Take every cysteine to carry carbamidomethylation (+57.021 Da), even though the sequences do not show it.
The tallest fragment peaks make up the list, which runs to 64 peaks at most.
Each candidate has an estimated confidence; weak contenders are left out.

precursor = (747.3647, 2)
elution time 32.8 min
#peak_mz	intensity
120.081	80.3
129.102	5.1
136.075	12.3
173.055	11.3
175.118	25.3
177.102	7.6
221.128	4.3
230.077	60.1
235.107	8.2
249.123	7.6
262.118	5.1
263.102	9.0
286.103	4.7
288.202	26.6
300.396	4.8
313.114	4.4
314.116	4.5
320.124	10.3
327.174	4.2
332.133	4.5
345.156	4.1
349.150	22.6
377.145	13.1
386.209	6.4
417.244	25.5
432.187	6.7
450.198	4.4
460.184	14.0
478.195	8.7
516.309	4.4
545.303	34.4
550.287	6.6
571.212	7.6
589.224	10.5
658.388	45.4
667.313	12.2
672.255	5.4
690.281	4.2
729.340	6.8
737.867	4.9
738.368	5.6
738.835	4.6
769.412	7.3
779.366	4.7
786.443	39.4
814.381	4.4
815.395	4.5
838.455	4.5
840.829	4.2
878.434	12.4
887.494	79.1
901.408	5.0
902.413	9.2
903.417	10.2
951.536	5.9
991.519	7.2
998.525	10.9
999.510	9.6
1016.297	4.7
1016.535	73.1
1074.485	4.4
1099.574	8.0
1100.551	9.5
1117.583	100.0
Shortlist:
1) DGGFTETQLQELR (0.99)
Modified residues: none; Chemical formula: C63H100N18O24; Calculated monoisotopic mass: 1492.7158 Da; Error: -0.6 ppm; Share of listed intensity explained: 76%; Bond coverage: 11 of 12; Neutral mass: 1492.715 Da; Stretches of unproven order: D1-G2
Ions assigned:
120.081: imm F
173.055: b2
175.118: y1
221.128: int FT-CO
230.077: b3
249.123: int FT
262.118: int GGF
288.202: y2
349.150: a4
377.145: b4
417.244: y3
450.198: a5
460.184: b5-H2O
478.195: b5
545.303: y4
550.287: y9-H2O²⁺
589.224: b6-H2O
658.388: y5
769.412: y6-NH3
786.443: y6
887.494: y7
998.525: y8-H2O
999.510: y8-NH3
1016.535: y8
1099.574: y9-H2O
1100.551: y9-NH3
1117.583: y9

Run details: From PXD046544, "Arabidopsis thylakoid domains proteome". Origin (species): Arabidopsis thaliana. Sample details: strain: Col-0; genotype: wild type; material: thylakoid grana fraction. Enzyme used for proteolysis: trypsin. Spectra from Q Exactive, fragmentation method HCD.